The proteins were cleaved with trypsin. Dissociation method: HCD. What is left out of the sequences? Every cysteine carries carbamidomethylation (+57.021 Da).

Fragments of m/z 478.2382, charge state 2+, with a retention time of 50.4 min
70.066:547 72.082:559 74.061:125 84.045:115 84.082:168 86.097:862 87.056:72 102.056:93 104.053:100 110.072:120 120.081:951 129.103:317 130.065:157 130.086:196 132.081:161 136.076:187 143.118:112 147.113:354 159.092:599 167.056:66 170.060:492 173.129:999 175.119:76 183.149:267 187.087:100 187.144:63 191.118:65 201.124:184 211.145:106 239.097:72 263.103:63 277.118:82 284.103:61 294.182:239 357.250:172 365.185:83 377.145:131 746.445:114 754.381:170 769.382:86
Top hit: WNDFVFK - 0.95
Modified residues: none; Chemical formula: C48H62N10O11; Theoretical neutral mass: 954.4600 Da; Bond coverage: 3 of 6; Order not fixed by the main ion series: N2-V5
Fragment matches: 72.08 immonium V, 84.08 immonium K-NH3, 87.06 immonium N, 120.08 immonium F, 129.10 y1-H2O, 130.09 y1-NH3, 147.11 y1, 159.09 immonium W, 284.10 b2-NH3, 294.18 y2, 377.15 int(NDF), 769.38 y6